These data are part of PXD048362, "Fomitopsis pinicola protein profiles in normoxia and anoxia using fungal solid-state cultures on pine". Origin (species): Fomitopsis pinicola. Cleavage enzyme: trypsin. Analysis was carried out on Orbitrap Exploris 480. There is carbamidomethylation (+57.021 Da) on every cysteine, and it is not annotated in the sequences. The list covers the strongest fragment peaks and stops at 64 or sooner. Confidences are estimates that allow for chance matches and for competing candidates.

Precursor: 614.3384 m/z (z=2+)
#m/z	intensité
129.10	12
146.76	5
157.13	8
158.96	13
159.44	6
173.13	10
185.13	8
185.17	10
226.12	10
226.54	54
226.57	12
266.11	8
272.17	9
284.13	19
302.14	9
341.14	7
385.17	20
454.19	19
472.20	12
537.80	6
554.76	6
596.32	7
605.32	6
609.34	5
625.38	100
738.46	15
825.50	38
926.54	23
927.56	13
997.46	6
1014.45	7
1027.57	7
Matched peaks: {"y2": 272.17, "y5": 625.38, "y6": 738.46, "y7": 825.50, "y8": 926.54, "y9": 1027.57, "b3": 302.14, "b3-H2O": 284.13, "b4-H2O": 385.17, "b5-H2O": 472.20, "internal PQ": 226.12}
Top hit: [Acetyl]-ASTTSLPQKPR (confidence 99%)
Chemical formula: C52H90N16O18
Precursor mass error: +0.3 ppm
Explained intensity: 53%
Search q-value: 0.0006
Protein: ATP-dependent 6-phosphofructokinase (FOMPIDRAFT_1026181, S8DTB5)
Location: 2-12
Residues whose order the peaks leave open: A1-S2, P7-K9, P10-R11